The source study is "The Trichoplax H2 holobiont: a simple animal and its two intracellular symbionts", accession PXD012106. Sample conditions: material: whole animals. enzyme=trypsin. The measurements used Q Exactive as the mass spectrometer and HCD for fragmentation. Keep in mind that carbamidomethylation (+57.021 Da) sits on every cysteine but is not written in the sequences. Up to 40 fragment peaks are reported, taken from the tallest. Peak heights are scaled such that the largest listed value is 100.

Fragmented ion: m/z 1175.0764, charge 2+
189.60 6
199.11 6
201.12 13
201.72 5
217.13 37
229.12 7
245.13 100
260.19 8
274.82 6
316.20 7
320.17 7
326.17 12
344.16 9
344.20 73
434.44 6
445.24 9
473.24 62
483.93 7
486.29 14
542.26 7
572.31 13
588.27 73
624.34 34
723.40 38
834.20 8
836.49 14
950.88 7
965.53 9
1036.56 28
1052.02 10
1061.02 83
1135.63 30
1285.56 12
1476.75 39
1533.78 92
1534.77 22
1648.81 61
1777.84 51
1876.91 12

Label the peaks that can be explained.
- internal PF, 245.13
- y14, 1533.78
- y19(2+), 1061.02
- internal PFV, 344.20
- internal PFVED, 588.27
- b4, 473.24
- y15, 1648.81
- y16, 1777.84
- y13, 1476.75
- y6, 723.40
- internal PF-28, 217.13
- y5, 624.34
- y10, 1135.63
- y9, 1036.56
- y7, 836.49
- a2, 201.12
- b5, 572.31
- y17, 1876.91
- b3, 326.17
- y19-18(2+), 1052.02
- y8, 965.53
- a4, 445.24
- y2, 260.19
- b2, 229.12

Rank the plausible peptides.
* DIPFVEDGPEDVAEIVNSYIK, firm

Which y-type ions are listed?
y2, y5, y6, y7, y8, y9, y10, y13, y14, y15, y16, y17 and y19.

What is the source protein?
AB hydrolase-1 domain-containing protein (TRIADDRAFT_64295, B3S950, Trichoplax adhaerens), residues 220 to 240.

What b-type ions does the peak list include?
b2, b3, b4 and b5.